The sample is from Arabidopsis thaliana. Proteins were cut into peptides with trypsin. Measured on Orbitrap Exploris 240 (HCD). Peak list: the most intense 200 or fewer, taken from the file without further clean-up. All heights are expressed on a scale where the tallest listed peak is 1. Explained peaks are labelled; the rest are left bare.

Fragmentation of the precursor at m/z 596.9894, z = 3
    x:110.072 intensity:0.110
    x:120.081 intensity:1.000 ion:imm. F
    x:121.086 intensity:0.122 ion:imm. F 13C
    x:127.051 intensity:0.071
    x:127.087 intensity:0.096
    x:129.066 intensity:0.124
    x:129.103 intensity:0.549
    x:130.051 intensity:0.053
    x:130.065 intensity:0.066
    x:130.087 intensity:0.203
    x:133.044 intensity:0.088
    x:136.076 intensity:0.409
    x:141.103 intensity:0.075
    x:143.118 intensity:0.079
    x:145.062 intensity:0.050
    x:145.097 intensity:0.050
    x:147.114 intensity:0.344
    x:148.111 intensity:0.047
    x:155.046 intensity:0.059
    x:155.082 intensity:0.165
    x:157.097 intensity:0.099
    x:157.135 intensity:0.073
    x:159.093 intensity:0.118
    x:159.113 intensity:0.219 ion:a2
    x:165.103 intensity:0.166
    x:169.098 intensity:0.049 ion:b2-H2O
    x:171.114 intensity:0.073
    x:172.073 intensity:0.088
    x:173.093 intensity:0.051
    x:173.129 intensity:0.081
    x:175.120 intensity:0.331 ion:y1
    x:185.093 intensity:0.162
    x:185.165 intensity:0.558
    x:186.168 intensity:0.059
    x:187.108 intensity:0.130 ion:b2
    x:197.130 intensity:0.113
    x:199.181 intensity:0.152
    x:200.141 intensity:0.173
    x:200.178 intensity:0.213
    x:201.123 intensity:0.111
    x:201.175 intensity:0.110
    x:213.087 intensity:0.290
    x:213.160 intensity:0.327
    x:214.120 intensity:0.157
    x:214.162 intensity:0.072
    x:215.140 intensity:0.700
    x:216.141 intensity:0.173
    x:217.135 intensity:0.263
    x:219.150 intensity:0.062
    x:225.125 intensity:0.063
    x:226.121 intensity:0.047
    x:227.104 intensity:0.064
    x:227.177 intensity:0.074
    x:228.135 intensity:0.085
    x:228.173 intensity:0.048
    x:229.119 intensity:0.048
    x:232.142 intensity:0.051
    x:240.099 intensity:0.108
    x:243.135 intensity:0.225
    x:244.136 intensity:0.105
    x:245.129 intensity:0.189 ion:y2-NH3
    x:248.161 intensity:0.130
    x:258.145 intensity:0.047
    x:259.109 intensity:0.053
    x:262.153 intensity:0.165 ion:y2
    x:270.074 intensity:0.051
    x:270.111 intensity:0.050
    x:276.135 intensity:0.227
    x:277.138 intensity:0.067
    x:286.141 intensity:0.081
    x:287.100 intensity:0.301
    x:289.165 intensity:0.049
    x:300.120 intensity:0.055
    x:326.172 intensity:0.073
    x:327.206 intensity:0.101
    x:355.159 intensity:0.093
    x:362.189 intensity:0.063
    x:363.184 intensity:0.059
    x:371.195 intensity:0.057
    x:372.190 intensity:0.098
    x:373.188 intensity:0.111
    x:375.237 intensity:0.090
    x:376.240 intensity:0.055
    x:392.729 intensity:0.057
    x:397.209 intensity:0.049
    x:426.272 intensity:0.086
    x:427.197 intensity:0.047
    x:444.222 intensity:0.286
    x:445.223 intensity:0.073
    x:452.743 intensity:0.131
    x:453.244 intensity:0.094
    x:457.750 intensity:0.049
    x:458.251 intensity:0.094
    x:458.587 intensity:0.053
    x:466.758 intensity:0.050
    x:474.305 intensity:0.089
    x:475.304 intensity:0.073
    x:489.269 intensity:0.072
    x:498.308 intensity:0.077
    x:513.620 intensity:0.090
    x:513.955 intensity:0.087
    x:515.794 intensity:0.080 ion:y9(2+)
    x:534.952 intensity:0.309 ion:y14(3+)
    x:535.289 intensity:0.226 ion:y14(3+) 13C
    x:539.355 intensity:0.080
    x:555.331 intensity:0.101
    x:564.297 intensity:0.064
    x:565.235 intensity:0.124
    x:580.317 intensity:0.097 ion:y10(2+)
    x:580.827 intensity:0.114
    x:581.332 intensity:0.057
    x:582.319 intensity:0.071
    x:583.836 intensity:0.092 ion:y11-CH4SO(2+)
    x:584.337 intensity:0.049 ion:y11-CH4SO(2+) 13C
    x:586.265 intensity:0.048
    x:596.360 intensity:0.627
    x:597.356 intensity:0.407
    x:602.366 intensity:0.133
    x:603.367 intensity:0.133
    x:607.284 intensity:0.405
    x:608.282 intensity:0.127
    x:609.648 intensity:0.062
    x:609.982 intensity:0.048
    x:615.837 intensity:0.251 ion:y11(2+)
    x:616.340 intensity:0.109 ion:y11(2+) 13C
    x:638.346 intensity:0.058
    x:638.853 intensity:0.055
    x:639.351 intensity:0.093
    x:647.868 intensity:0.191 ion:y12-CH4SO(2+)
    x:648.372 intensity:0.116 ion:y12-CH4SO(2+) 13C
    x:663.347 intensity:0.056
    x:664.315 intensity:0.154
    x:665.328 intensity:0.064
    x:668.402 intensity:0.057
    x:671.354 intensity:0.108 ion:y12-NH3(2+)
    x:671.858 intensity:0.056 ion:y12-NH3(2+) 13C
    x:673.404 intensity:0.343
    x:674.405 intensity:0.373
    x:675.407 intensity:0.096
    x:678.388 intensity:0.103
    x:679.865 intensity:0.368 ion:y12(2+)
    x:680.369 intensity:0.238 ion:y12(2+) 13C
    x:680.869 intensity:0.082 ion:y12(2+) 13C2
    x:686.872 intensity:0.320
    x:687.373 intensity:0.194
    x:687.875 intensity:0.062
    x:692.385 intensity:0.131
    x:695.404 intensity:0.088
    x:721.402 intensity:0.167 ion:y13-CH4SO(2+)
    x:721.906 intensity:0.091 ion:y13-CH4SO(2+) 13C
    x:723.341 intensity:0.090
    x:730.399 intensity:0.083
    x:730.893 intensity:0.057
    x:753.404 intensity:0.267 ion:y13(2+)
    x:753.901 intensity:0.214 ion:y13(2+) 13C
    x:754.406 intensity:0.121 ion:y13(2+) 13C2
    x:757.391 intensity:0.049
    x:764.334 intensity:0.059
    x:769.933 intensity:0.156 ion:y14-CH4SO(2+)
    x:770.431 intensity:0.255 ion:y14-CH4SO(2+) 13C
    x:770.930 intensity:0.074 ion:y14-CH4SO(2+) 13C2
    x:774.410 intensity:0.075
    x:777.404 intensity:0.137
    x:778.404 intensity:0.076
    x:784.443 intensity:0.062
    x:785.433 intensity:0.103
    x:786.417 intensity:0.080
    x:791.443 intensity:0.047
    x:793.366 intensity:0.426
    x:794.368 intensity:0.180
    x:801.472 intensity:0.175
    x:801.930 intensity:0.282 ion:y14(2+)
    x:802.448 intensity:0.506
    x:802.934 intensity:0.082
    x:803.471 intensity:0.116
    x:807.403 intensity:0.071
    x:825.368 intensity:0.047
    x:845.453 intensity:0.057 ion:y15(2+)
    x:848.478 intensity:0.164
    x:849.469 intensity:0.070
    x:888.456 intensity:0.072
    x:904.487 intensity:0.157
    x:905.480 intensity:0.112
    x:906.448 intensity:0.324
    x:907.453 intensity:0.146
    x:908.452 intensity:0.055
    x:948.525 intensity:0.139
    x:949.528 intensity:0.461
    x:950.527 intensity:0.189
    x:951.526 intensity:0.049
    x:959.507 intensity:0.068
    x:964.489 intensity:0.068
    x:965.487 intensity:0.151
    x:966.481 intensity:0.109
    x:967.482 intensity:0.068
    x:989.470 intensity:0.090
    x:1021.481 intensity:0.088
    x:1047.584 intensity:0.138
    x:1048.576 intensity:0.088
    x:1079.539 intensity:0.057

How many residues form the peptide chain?
Residues: 16.

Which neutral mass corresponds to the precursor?
It comes to 1787.946 Da, via (m/z − 1.00728) × 3.

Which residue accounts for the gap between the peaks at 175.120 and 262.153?
The gap comes to 87.033. The residue that fits is serine (S), residue mass 87.032.

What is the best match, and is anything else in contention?
VSPFQAEGLRPVM(ox)VSR
Confidence in the match: 0.99
Next best: none in contention
Apparently also in the isolation window: EIFQAQVISR [z=2] - b2 243.135, y3 375.237, y4 474.305, y5 602.366, y6 673.404, y8 948.525